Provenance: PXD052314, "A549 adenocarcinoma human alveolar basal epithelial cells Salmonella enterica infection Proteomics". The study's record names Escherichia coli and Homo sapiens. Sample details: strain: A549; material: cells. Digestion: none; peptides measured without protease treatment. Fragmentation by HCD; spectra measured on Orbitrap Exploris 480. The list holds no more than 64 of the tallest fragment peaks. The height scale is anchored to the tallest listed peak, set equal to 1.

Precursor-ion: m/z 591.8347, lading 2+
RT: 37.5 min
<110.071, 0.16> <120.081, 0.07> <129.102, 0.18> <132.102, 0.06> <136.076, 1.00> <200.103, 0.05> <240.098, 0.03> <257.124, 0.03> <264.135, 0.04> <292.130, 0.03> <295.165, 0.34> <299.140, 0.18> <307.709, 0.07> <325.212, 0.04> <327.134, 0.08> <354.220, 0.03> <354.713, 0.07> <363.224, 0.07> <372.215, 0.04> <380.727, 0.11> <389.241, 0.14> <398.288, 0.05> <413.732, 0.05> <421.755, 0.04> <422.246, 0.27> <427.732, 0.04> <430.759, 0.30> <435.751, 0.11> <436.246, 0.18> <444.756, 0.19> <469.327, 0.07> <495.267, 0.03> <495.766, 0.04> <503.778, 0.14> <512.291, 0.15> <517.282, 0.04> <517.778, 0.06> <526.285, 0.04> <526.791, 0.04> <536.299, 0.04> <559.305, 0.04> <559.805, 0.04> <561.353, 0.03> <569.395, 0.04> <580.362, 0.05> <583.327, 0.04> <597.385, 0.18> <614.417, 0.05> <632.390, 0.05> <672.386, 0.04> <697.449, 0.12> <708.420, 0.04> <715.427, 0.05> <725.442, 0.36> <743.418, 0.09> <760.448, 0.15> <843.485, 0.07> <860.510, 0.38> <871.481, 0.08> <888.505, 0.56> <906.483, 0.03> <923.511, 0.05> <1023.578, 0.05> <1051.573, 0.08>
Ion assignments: y1 = 132.102; immonium Y = 136.076; int(AQ) = 200.103; int(QQ) = 257.124; int(QY-CO) = 264.135; int(QY) = 292.130; y2 = 295.165; int(YY-CO) = 299.140; int(YY) = 327.134; b6-H2O++ = 354.220; b6-NH3++ = 354.713; b6++ = 363.224; b3 = 398.288; b7-H2O++ = 435.751; b7-NH3++ = 436.246; b7++ = 444.756; b4 = 469.327; b8-H2O++ = 517.282; b8-NH3++ = 517.778; b8++ = 526.285; b8++ isotope = 526.791; b5-NH3 = 580.362; precursor-NH3++ = 583.327; b5 = 597.385; a6 = 697.449; b6-NH3 = 708.420; b6 = 725.442; a7 = 860.510; b7-NH3 = 871.481; b7 = 888.505; a8 = 1023.578; b8 = 1051.573
Likeliest peptide: RKLAQQYYL
Assignment confidence: high, 99%
PTMs: none
Formula: C55H87N15O14
Calculated monoisotopic mass: 1181.6557 Da
Error: -0.7 ppm
Matched intensity: 64%
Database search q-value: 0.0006
Organism: Homo sapiens
Residues the ladder does not order: R1-L3